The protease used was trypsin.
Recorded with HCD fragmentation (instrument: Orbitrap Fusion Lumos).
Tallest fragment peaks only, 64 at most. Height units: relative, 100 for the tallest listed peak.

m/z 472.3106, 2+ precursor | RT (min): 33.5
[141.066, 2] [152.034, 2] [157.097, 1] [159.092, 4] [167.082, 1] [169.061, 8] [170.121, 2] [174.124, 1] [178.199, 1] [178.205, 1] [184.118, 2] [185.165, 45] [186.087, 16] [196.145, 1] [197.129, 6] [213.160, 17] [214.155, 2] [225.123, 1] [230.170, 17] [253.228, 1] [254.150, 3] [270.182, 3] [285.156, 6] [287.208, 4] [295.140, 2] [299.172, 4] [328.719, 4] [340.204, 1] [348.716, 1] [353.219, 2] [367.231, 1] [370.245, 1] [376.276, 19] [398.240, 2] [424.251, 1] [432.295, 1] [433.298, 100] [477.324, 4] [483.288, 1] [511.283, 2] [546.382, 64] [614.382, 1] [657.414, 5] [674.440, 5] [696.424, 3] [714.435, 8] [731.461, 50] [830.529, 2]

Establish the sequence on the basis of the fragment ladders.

The precursor has m/z 472.3106 and charge 2+, which gives a neutral mass of 942.607 Da.

Series: y; read from: C-terminus; start: water plus a proton (19.018):
y1 376.276: +357.258 = K(+229.16)
y2 433.298: +57.022 = G
y3 546.382: +113.084 = L/I
y4 674.440: +128.058 = Q
y5 731.461: +57.021 = G
y6 830.529: +99.068 = V
Step from the last y ion to MH+: 113.08 = L/I

The b series is read from the N-terminus and starts from a proton (1.007):
b2 213.160: +212.153 = a gap that may be L/I + V (this step gives no order)
b3 270.182: +57.022 = G
b4 398.240: +128.058 = Q
Beyond the last b ion, up to the whole peptide (MH+, less water): 527.36 = a stretch that the mass alone does not identify

Match = LVGQLGK[+229.1629], mass (calc.) = 942.607 Da. The steps do not tell L from I, so the letters chosen there are not shown by the ladders.

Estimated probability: 99%
Explained peaks: y1 = 376.28, y2 = 433.30, y3 = 546.38, y4 = 674.44, y5 = 731.46, y6 = 830.53, b2 = 213.16, b3 = 270.18, b4 = 398.24, y4-NH3 = 657.41, y5-NH3 = 714.44, a2 = 185.17, a4 = 370.25, internal-VG = 157.10, internal-GQ = 186.09, internal-VGQ = 285.16, internal-GQL = 299.17, intact tag = 230.17